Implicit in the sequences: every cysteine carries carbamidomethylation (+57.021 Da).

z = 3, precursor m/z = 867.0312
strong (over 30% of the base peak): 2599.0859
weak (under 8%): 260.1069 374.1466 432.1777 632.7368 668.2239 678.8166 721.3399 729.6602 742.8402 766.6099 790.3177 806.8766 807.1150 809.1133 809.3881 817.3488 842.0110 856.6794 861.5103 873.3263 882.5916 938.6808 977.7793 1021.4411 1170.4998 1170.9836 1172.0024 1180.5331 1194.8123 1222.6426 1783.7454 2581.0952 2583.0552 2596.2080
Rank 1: CVNGQCVCHEGFMGKDCKEQR - 60% or other - 40%
Observed mass: 2598.072 Da
Assignments:
  260.1069 b2
  374.1466 b3
  742.8402 y12(2+)
  817.3488 y6-H2O
  1170.4998 y19(2+)
  2599.0859 p

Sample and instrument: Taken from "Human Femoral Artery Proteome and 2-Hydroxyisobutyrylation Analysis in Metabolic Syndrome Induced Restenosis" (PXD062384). Taxon: Homo sapiens. Proteins were digested with trypsin. Spectra were acquired on timsTOF Pro. Fragment peaks have been charge-reduced to 1+ wherever their charge could be determined.